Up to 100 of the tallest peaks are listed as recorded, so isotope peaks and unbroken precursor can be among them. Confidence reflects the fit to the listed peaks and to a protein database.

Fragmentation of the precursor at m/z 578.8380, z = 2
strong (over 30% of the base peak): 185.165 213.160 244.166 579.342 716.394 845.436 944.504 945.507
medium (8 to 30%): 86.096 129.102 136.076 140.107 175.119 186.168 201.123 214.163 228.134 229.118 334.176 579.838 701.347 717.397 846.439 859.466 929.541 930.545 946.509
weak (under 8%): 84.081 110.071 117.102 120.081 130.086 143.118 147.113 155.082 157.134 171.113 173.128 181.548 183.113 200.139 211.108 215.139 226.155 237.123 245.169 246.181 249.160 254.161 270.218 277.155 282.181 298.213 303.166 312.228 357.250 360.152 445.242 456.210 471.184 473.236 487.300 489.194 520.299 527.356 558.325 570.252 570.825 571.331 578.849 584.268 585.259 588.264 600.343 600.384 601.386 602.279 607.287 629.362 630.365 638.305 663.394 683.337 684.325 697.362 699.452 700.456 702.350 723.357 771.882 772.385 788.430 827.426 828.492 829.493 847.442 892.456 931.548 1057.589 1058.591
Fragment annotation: immonium L/I at 86.096; y1 at 175.119; a2 at 200.139; b2-NH3 at 211.108; b2 at 228.134; y3 at 487.300; y8-H2O(2+) at 520.299; y4 at 600.384; y4+i at 601.386; y5 at 699.452; y5+i at 700.456; y6 at 828.492; y6+i at 829.493; y7 at 929.541; y7+i at 930.545; y7+2i at 931.548
Putative IDs:
1) VQTEVLQK(prop)R 40%

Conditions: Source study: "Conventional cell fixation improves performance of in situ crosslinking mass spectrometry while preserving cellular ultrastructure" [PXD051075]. Species in the dataset: Escherichia coli and Homo sapiens. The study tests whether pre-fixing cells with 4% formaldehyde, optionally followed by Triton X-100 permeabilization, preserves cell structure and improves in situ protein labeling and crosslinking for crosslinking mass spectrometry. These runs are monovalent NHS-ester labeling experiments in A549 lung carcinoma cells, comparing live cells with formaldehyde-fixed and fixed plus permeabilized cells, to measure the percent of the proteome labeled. Conditions of this sample: strain: A549; material: cells; treatment: 4% formaldehyde fixation; dose: 1 mM labeling reagent; time: 30 min labeling; medium: Ham's F-12K with 10% FBS. Protease used: trypsin. MS/MS on Orbitrap Eclipse, fragmentation by HCD.